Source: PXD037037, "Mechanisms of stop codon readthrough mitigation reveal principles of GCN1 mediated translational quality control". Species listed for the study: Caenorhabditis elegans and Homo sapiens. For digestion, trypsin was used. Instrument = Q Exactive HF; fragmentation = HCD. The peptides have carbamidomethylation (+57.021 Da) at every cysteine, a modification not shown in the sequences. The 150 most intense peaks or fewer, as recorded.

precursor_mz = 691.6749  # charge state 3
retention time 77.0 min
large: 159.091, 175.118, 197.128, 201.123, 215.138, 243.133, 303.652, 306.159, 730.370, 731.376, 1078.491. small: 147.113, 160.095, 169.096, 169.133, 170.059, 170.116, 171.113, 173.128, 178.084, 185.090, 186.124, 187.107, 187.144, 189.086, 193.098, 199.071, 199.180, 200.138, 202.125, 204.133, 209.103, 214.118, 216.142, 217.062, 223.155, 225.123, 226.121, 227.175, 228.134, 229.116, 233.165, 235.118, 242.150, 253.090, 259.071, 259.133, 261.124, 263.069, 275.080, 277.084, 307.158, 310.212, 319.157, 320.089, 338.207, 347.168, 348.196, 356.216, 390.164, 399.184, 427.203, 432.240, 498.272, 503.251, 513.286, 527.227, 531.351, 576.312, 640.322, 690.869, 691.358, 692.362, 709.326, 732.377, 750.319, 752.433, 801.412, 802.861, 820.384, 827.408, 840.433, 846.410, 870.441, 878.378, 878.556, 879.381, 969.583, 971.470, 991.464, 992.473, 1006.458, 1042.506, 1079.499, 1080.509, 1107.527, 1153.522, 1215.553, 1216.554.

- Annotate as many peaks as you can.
  175.118 (y_1 +R) | 306.159 (y_2 +M) | 750.319 (y_6) | 878.378 (y_7 +Q) | 991.464 (y_8 +I) | 1078.491 (y_9 +S) | 1215.553 (y_10 +H) | 802.861 (y_13++ +EM(+15.99)I) | 243.133 (b_2 +EI) | 356.216 (b_3 +L) | 498.272 (b_8++) | 225.123 (b_2-H2O) | 338.207 (b_3-H2O) | 215.138 (a_2) | 503.251 (internal-LLEM(+15.99)) | 527.227 (internal-EM(+15.99)IH) | 216.142 (a_2 M+1) | 879.381 (y_7 M+1) | 992.473 (y_8 M+1) | 1079.499 (y_9 M+1) | 1080.509 (y_9 M+2) | 1216.554 (y_10 M+1)

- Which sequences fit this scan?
  * EILLEM(+15.99)IHSIQNSQDMR (0.99)

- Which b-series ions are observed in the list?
  b2, b3 and b8.

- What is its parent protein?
  BAG family molecular chaperone regulator 2 (BAG2, O95816, Homo sapiens), residues 54 to 70.